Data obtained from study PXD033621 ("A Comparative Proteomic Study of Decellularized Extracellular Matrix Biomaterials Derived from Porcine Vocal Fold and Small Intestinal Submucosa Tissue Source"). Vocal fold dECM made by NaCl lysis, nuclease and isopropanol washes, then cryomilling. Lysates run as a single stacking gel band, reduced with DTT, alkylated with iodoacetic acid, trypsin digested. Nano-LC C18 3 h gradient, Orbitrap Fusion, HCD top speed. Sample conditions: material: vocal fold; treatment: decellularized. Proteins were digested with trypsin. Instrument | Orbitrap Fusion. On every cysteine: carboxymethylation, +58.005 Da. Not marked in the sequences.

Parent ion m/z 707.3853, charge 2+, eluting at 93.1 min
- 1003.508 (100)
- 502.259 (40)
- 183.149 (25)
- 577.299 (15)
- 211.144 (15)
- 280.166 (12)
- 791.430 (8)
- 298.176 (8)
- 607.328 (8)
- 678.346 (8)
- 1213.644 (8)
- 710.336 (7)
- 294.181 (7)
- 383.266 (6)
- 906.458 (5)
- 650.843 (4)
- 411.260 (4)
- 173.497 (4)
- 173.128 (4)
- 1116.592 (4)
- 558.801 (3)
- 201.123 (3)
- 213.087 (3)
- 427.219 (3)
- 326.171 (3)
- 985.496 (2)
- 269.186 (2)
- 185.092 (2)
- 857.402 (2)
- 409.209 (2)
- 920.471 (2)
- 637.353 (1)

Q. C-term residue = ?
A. Lysine [K].

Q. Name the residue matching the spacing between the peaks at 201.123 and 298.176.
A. The gap amounts to 97.053; the matching residue is proline (P) at residue mass 97.053.

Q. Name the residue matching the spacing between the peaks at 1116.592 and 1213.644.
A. The gap amounts to 97.052; the matching residue is proline (P) at residue mass 97.053.

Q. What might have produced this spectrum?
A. ISPLPDITPADFK
Match probability: 99%
Competing matches: nothing close

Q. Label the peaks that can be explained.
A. 173.128: a2; 183.149: int. PL-28; 185.092: int. SP; 201.123: b2; 211.144: int. PL; 213.087: int. PD; 280.166: b3-18; 294.181: y2; 298.176: b3; 326.171: int. LPD; 383.266: a4; 409.209: y3; 411.260: b4; 427.219: int. PDIT; 502.259: y9(2+); 558.801: y10(2+); 577.299: y5; 607.328: y11(2+); 637.353: int. PLPDIT; 650.843: y12(2+); 678.346: y6; 791.430: y7; 906.458: y8; 985.496: y9-18; 1003.508: y9; 1116.592: y10; 1213.644: y11